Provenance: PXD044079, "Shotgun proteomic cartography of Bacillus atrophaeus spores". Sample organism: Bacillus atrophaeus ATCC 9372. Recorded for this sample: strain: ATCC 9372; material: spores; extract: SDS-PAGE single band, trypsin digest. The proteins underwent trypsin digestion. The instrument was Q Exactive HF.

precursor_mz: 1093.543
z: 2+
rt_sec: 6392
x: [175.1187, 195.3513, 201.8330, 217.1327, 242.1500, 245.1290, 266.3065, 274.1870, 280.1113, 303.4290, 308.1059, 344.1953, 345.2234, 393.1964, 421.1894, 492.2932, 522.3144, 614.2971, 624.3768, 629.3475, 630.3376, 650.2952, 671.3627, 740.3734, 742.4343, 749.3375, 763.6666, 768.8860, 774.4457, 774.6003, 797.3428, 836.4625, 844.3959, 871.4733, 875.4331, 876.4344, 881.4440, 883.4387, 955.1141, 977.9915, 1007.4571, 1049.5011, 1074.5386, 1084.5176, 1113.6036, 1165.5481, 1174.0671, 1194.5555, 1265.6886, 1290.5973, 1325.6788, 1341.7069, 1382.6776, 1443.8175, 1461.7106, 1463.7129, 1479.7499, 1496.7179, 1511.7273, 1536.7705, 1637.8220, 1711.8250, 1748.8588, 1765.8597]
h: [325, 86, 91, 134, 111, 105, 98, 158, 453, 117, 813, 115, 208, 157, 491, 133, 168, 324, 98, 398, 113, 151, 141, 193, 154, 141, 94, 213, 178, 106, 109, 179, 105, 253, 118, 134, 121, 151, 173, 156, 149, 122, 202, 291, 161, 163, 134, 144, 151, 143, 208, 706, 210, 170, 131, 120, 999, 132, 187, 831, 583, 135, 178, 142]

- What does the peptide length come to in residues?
  Residues: 19.

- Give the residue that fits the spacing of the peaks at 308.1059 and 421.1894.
  The peaks are 113.0835 apart, matching leucine or isoleucine (L/I) with residue mass 113.0841.

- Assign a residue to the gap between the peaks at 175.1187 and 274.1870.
  A residue mass of 99.0684, that of valine (V), matches the observed gap of 99.0683.

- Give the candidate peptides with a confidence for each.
  C[Carbamidomethyl]FIQTGPGPDEIEIHFAVR, 0.99

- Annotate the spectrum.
  1479.7499 = y13, 1536.7705 = y14, 308.1059 = b2, 1637.8220 = y15, 421.1894 = b3, 280.1113 = a2, 629.3475 = y5, 175.1187 = y1, 1084.5176 = prec-H2O++, 871.4733 = y7, 768.8860 = y14++, 345.2234 = y3, 1325.6788 = y11, 740.3734 = y13++, 1748.8588 = y16-NH3, 1113.6036 = y9, 274.1870 = y2, 393.1964 = a3, 742.4343 = y6, 883.4387 = y16++, 650.2952 = b5, 1765.8597 = y16, 492.2932 = y4, 242.1500 = int(IQ)

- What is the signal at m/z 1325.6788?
  m/z 1325.6788, ion y11, the last 11 residues (PDEIEIHFAVR), charge 1+.